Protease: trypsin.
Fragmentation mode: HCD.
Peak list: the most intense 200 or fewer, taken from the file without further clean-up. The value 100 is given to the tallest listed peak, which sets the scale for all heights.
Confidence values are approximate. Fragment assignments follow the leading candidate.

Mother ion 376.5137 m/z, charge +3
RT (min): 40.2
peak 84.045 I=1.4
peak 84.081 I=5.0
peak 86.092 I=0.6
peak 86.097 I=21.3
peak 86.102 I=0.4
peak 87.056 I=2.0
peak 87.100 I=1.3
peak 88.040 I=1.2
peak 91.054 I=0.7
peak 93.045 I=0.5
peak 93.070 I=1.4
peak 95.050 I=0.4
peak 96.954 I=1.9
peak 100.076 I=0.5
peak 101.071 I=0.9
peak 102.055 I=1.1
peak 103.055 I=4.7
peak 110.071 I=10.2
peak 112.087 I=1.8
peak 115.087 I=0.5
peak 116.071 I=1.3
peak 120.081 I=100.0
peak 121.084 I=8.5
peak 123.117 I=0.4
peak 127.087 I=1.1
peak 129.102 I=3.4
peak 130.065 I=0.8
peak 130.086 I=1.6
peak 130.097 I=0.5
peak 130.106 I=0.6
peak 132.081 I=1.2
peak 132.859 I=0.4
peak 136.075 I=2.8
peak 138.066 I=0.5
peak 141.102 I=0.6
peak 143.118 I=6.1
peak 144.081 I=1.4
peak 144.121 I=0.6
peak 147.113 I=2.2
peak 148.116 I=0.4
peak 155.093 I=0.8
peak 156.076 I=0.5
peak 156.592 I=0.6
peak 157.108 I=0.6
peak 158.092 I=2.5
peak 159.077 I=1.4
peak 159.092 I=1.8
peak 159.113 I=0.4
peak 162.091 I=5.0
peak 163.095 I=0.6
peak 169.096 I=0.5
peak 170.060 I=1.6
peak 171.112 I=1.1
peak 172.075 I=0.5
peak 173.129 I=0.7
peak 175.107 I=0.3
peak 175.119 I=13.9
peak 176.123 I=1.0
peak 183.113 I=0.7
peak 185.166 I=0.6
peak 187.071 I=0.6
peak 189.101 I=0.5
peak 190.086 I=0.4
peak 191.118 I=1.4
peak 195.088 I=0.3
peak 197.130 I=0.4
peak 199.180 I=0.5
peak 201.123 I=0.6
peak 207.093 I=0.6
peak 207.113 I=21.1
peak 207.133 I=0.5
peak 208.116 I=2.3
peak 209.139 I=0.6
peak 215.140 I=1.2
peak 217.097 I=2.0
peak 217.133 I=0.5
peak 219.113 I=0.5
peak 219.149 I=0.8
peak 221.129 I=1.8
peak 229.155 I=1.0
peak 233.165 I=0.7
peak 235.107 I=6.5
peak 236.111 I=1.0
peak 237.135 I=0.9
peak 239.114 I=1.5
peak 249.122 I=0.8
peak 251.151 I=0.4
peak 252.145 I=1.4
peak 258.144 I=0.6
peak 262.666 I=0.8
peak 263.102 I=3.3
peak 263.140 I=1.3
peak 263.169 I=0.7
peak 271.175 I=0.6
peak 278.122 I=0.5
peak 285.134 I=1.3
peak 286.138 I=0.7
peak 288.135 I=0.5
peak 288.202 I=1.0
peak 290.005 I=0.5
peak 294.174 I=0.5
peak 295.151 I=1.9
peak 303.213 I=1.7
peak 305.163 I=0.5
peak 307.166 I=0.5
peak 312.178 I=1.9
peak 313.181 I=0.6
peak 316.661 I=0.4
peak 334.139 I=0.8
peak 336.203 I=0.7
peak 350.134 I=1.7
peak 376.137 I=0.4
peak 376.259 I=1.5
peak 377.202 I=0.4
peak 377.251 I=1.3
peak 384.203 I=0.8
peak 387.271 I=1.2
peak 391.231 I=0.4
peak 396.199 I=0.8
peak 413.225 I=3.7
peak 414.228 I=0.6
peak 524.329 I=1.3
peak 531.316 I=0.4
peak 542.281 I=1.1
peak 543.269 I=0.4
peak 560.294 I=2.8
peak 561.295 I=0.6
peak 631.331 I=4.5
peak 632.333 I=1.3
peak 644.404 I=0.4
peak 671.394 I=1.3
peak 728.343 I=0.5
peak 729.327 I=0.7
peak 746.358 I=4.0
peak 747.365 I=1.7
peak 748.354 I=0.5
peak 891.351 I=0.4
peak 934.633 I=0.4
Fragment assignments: y1 +R = 175.12 | y2 +H = 312.18 | y2^2+ = 156.59 | y3 +T = 413.23 | y4 +F = 560.29 | y5 +A = 631.33 | y6 +D = 746.36 | b2 +FS = 235.11 | y1-H2O = 157.11 | y1-NH3 = 158.09 | y2-NH3 = 295.15 | y3-NH3 = 396.20 | y4-H2O = 542.28 | y4-NH3 = 543.27 | y5-H2O^2+ = 307.17 | y6-H2O = 728.34 | y6-NH3 = 729.33 | b2-H2O = 217.10 | int(DA-CO) = 159.08 | int(DA) = 187.07 | int(AF-CO) = 191.12 | int(AF) = 219.11 | int(FT-CO) = 221.13 | int(TH) = 239.11 | int(FT) = 249.12 | int(FD) = 263.10 | int(FDA) = 334.14 | int(SFD) = 350.13 | imm. D = 88.04 | imm. H = 110.07 | imm. R-NH3 = 112.09 | imm. F = 120.08 | imm. F iso1 = 121.08 | y1 iso1 = 176.12 | b2 iso1 = 236.11 | y2 iso1 = 313.18 | y3 iso1 = 414.23 | y4 iso1 = 561.30 | y5 iso1 = 632.33 | y6 iso1 = 747.37
Candidate sequences: {"FSFDAFTHR": "confident, 99%"}
Elemental formula: C53H70N14O14; Theoretical neutral mass: 1126.5196 Da; Precursor error: -0.3 ppm; Explained intensity: 57%; Cleavages seen: 7 of 8; Neutral mass: 1126.519 Da; Order not fixed by the main ion series: F1-S2